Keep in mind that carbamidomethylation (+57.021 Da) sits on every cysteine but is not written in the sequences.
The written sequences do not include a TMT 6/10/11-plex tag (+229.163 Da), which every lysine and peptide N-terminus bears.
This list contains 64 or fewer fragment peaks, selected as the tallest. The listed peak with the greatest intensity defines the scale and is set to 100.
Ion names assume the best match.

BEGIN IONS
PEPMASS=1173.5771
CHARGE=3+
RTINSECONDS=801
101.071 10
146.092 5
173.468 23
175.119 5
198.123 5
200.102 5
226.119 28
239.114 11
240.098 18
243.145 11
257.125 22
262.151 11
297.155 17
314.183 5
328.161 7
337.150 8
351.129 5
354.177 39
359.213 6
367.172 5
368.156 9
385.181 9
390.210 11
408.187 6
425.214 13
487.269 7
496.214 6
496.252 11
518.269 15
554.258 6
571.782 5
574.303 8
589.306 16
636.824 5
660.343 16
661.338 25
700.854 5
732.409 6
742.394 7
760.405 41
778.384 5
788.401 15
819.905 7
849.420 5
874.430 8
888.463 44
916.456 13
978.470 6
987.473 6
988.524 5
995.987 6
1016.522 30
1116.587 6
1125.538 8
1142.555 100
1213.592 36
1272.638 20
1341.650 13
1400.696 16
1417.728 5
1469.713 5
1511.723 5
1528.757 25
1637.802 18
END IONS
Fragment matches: 101.07 is imm. Q | 175.12 is y1 | 198.12 is int. QP-CO | 200.10 is int. AQ | 226.12 is int. QP | 257.13 is int. QQ | 262.15 is y2 | 297.16 is int. QPA | 328.16 is int. AQQ | 354.18 is int. QQP | 359.21 is b1 | 385.18 is int. QQQ | 390.21 is y3 | 425.21 is int. QQPA | 487.27 is b2 | 496.25 is int. PAQQA | 518.27 is y4 | 554.26 is int. PEQQA | 571.78 is y10^2+ | 574.30 is b3 | 589.31 is y5 | 660.34 is y6 | 661.34 is b4 | 732.41 is a5 | 742.39 is b5-H2O | 760.41 is b5 | 788.40 is y7 | 874.43 is y16-H2O^2+ | 888.46 is b6 | 916.46 is y8 | 987.47 is y18-NH3^2+ | 988.52 is a7 | 995.99 is y18^2+ | 1016.52 is b7 | 1125.54 is y10-NH3 | 1142.56 is y10 | 1213.59 is y11 | 1272.64 is b9 | 1341.65 is y12 | 1400.70 is b10 | 1469.71 is y13 | 1511.72 is b11-NH3 | 1528.76 is b11 | 1637.80 is y15
Possible sequences:
#1 EQSSVQQQQQQPQQPAQQAPEQQAAQQSR: very strong
Modifications: only the fixed ones | Elemental formula: C140[13C]4H233N48[15N]O54 | Mass error: -0.1 ppm | Matched intensity: 82% | Cleavages seen: 23 of 28 | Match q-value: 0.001 | Species: Chaetomium thermophilum | Neutral mass: 3517.709 Da | Residues the ladder does not order: P12-Q14, P15-A16, P20-E21

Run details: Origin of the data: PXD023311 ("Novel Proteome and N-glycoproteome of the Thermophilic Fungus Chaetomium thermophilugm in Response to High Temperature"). The sample originates from Thermochaetoides thermophila. Recorded for this sample: strain: CGMCC 3.17990; material: mycelium; medium: CCM medium; time: 3 days growth; temperature: 30, 50 and 55 °C mixed in one TMT set; fraction: 1. Proteins were cut into peptides with trypsin. Mass spectrometer Q Exactive Plus, fragmentation HCD.